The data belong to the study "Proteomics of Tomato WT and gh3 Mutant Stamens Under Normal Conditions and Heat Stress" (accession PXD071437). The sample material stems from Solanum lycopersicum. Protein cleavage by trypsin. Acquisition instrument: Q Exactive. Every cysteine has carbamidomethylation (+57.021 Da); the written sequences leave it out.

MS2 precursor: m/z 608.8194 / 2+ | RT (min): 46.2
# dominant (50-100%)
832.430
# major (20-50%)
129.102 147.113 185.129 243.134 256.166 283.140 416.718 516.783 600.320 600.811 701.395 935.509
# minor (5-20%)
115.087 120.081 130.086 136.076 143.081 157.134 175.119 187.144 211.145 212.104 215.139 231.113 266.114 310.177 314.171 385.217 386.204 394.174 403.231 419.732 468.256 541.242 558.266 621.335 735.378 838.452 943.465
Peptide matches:
- AALEPNAFQQK, high
Chemical formula: C54H85N15O17
Calculated monoisotopic mass: 1215.6248 Da
Precursor error: -0.4 ppm
Share of listed intensity explained: 50%
Bond coverage: 7 of 10
Observed mass: 1215.624 Da
Order not fixed by the main ion series: A7-F8
Ion assignments:
  832.430 y7
  256.166 b3
  129.102 y1-H2O
  147.113 y1
  416.718 y7^2+
  283.140 int PNA
  143.081 b2
  120.081 imm(F)
  621.335 y5
  735.378 y6
  403.231 y3
  115.087 a2
  385.217 y3-H2O
  314.171 int ALE
  130.086 y1-NH3
  386.204 y3-NH3
  558.266 int PNAFQ
  943.465 y8-H2O